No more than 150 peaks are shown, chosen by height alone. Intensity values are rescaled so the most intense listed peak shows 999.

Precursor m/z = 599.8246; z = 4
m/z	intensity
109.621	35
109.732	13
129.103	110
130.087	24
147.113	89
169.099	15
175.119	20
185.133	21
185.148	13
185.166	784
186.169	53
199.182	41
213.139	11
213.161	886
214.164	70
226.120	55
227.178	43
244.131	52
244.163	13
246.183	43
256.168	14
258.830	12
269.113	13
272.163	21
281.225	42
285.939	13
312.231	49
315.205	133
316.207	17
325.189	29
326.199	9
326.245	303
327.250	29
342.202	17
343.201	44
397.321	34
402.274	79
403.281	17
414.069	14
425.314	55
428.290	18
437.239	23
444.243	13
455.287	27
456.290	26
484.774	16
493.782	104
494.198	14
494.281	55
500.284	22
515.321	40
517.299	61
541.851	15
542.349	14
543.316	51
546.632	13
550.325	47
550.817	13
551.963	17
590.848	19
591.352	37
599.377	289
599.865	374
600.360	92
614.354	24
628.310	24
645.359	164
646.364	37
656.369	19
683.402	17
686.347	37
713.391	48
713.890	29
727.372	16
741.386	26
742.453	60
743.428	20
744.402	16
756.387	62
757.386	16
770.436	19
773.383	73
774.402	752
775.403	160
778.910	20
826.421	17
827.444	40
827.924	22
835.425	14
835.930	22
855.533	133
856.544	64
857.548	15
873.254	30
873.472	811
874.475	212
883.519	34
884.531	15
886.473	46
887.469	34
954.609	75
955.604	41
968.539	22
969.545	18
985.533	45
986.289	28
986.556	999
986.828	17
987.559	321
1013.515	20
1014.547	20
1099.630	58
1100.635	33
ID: KIIGDESPMTARPADSLAPGLEK (0.90)
Modifications: none | Calculated monoisotopic mass: 2395.2417 Da | Matched intensity: 6% | Backbone bonds with an ion: 8 of 22 | Source protein: Acetyl-CoA carboxylase (DEACI_2500, A0A8S0WGS3) | Position in protein: 387-409 | Species: Acididesulfobacillus acetoxydans | Precursor neutral mass: 2395.269 Da | Order not fixed by the main ion series: K1-E6, T10-S16, P19-E22
What each peak is: [(129.103, "y1-H2O"), (147.113, "y1"), (543.316, "y5"), (713.391, "y14++"), (827.444, "y16++"), (713.890, "y14++ 13C"), (614.354, "y6"), (130.087, "y1-NH3"), (835.930, "b16++ 13C"), (272.163, "y5++"), (778.910, "y15++"), (656.369, "b6"), (826.421, "b16-H2O++"), (551.963, "y16+++"), (835.425, "b16++")]
Apparently also in the isolation window: VLLVEQDGVVK, 2+, precursor 599.86. Ions: b2 213.161, y2 246.183, b3 326.245, y4 402.274, b4 425.314, y5 517.299, y6 645.359, y7 774.402, y8 873.472, y9 986.556

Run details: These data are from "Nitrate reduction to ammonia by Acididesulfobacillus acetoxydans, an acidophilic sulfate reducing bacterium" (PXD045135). Sample from Acididesulfobacillus acetoxydans. The sample: strain: DSM 29876; material: cells; medium: anoxic basal medium with glycerol and yeast extract; time: mid-exponential phase; treatment: nitrate as electron acceptor (20 mM nitrate). The sample was digested using trypsin. Run on Orbitrap Exploris 480, fragmented with HCD.